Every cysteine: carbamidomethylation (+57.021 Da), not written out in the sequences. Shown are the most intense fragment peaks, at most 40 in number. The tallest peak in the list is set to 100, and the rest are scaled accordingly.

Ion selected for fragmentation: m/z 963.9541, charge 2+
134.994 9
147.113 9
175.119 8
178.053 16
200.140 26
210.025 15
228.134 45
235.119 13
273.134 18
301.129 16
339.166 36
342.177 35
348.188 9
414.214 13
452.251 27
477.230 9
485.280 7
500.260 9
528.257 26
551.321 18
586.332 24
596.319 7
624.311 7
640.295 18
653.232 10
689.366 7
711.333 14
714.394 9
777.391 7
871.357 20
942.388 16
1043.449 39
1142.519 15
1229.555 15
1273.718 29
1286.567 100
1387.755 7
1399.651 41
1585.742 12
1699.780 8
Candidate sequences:
- NINWLGSVTACAYENSK, probability 99%
PTMs: only the fixed ones; Calculated mass: 1925.8942 Da; Mass error: -0.3 ppm; Share of listed intensity explained: 68%; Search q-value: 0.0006; Protein: Ferric/cupric reductase transmembrane component 1 (FRE1, P32791); Protein's organism: Saccharomyces cerevisiae
Marked peaks:
134.994 9 unassigned
147.113 9 y1
175.119 8 unassigned
178.053 16 unassigned
200.140 26 a2
210.025 15 unassigned
228.134 45 b2
235.119 13 unassigned
273.134 18 int(NW-CO)
301.129 16 int(NW)
339.166 36 unassigned
342.177 35 b3
348.188 9 y3
414.214 13 int(INW)
452.251 27 unassigned
477.230 9 y4
485.280 7 unassigned
500.260 9 a4
528.257 26 b4
551.321 18 unassigned
586.332 24 unassigned
596.319 7 unassigned
624.311 7 b5-NH3
640.295 18 y5
653.232 10 unassigned
689.366 7 unassigned
711.333 14 y6
714.394 9 unassigned
777.391 7 unassigned
871.357 20 y7
942.388 16 y8
1043.449 39 y9
1142.519 15 y10
1229.555 15 y11
1273.718 29 unassigned
1286.567 100 y12
1387.755 7 unassigned
1399.651 41 y13
1585.742 12 y14
1699.780 8 y15

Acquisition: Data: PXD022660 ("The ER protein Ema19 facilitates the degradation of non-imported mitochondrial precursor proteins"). The study's record names Chlamydomonas reinhardtii and Saccharomyces cerevisiae. Recorded for this sample: material: cell lysate; medium: full medium with 2% glucose; extract: GFP-Trap co-immunoprecipitation, on-bead tryptic digest. Digestion of the proteins employed trypsin. Spectra from Q Exactive HF. Where isotope peaks gave a fragment's charge, it was converted to its singly charged m/z.